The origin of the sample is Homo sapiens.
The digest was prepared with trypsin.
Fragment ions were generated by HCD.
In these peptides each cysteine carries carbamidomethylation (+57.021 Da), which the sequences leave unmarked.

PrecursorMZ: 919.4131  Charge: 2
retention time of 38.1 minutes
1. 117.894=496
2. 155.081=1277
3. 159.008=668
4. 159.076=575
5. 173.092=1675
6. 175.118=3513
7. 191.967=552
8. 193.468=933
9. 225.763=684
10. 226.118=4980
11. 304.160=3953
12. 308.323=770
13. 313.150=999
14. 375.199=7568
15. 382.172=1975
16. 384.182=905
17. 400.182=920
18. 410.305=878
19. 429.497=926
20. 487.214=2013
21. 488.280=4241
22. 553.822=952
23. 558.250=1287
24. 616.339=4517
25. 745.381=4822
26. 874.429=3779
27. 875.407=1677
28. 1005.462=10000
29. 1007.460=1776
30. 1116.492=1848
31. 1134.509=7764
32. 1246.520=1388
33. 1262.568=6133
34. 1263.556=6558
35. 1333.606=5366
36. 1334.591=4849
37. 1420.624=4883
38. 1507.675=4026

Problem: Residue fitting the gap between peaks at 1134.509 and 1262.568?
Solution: The gap amounts to 128.059; the matching residue is glutamine (Q) at residue mass 128.059.

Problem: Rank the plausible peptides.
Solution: ATASSSAQEMEQ(+0.98)QLAER
Assignment confidence: probable, 90%
Lower-ranked matches: ATASSSAQEMEQQ(+0.98)LAER, outside chance, 10%

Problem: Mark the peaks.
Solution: [(155.081, "b2-H2O"), (159.076, "int AS"), (173.092, "b2"), (175.118, "y1"), (226.118, "b3-H2O"), (304.160, "y2"), (313.150, "b4-H2O"), (375.199, "y3"), (400.182, "b5-H2O"), (487.214, "b6-H2O"), (488.280, "y4"), (558.250, "b7-H2O"), (616.339, "y5"), (745.381, "y6"), (874.429, "y7"), (1005.462, "y8"), (1116.492, "y9-H2O"), (1134.509, "y9"), (1262.568, "y10"), (1333.606, "y11"), (1420.624, "y12"), (1507.675, "y13")]